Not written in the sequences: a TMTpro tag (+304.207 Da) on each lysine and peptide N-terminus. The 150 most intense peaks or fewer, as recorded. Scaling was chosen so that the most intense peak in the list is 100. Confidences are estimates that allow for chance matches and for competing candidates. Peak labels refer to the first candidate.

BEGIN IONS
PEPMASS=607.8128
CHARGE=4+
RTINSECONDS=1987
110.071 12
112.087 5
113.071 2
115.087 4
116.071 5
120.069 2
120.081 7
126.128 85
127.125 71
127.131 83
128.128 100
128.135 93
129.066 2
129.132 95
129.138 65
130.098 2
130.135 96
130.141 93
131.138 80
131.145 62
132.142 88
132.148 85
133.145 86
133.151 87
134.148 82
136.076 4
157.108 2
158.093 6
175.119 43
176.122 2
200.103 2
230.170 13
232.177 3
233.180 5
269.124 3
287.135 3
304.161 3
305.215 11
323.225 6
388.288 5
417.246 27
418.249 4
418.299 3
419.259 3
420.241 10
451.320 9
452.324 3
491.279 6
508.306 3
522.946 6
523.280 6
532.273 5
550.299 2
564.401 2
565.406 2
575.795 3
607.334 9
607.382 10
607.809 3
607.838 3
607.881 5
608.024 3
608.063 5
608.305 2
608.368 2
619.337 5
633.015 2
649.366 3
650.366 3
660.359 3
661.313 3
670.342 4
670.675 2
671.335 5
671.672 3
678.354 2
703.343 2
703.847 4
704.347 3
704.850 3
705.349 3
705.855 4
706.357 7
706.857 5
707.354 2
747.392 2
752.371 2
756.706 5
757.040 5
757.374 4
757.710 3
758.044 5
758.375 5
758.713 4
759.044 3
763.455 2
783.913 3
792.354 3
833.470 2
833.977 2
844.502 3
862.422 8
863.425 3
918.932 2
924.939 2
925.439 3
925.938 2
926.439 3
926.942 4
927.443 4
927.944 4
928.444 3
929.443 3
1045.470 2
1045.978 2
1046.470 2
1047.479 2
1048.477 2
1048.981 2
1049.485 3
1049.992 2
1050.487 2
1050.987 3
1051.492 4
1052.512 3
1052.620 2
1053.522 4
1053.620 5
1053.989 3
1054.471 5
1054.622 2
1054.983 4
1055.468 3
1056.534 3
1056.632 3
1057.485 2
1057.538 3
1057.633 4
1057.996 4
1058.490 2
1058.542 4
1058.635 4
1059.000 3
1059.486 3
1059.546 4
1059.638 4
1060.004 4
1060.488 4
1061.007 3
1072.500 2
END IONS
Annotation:
reporter	128.128
reporter	130.135
reporter	129.132
reporter	128.135
reporter	130.141
reporter	132.142
reporter	133.151
reporter	133.145
reporter	132.148
reporter	126.128
reporter	127.131
reporter	134.148
reporter	131.138
reporter	127.125
reporter	129.138
reporter	131.145
y1	175.119
y3	417.246
cleaved tag	305.215
b1	420.241
b5	862.422
y1-17	158.093
y10^3	522.946
b2	491.279
y10^3 13C	523.280
y4	532.273
b3	619.337
R-17 immonium	112.087
b12^3	671.335
y3 13C	418.249
y8^2	670.342
y2	304.161
y6	792.354
b12^3 13C	671.672
y10^2	783.913
y5	661.313
y2-17	287.135
b5 13C	863.425
y1 13C	176.122
b4	747.392
y1-18	157.108
Candidate sequences:
  DAQQDARDKMEDIER (almost certain)
Mods: only the fixed ones; Calculated monoisotopic mass: 2427.2309 Da; Intensity explained: 80%; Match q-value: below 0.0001; Protein: Structural maintenance of chromosomes protein 3 (SMC3, Q9UQE7); Taxon: Homo sapiens

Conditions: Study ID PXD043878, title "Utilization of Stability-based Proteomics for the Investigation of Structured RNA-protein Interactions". The material is from Homo sapiens. Sample conditions: strain: LNCaP; material: nuclear lysate. Protease used: trypsin. Measured on Orbitrap Exploris 480 (HCD).